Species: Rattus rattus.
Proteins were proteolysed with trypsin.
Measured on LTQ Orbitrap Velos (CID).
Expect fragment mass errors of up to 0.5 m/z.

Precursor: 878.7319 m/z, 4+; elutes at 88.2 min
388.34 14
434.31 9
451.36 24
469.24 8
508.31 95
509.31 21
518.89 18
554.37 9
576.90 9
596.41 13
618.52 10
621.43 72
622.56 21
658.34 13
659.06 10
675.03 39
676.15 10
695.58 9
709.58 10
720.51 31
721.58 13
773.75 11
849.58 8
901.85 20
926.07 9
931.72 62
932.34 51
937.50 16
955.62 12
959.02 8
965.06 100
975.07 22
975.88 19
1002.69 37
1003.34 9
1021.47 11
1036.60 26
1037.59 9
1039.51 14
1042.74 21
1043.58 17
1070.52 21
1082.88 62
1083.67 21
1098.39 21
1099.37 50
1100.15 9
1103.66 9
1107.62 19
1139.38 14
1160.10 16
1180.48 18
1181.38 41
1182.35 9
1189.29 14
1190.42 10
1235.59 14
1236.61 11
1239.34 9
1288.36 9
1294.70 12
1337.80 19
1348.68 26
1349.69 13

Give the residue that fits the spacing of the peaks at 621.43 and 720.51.
With a residue mass of 99.07, valine (V) matches the gap of 99.08.

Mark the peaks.
- 451.36: y1 +K[iTRAQ8plex]
- 508.31: y2 +G
- 621.43: y3 +I
- 720.51: y4 +V
- 576.90: y5++ +K[iTRAQ8plex]
- 975.07: y11++
- 1082.88: y13++ +SQ
- 1139.38: y14++ +L
- 1288.36: y17++ +VAQ
- 434.31: b1 +[iTRAQ8plex]-E
- 937.50: b5
- 1036.60: b6 +V
- 1107.62: b7 +A
- 1235.59: b8 +Q
- 1348.68: b9 +L
- 675.03: b9++
- 1042.74: b15++
- 1099.37: b16++ +L
- 509.31: y2 isotope
- 622.56: y3 isotope
- 721.58: y4 isotope
- 1037.59: b6 isotope
- 1236.61: b8 isotope
- 1349.69: b9 isotope

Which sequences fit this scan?
[iTRAQ8plex]-EVM[Oxidation]QEVAQLSQFDEELYK[iTRAQ8plex]VIGK[iTRAQ8plex]
Confidence in the match: 99%

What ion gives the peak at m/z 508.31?
That peak, m/z 508.31, is y2: the last 2 residues (GK), charge 1+.

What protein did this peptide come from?
Serine--tRNA ligase, cytoplasmic (Sars1, Q6P799, Rattus norvegicus), residues 232 to 253.

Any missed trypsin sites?
1, on the C-terminal side of K18.

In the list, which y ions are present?
y1, y2, y3, y4, y5, y11, y13, y14 and y17.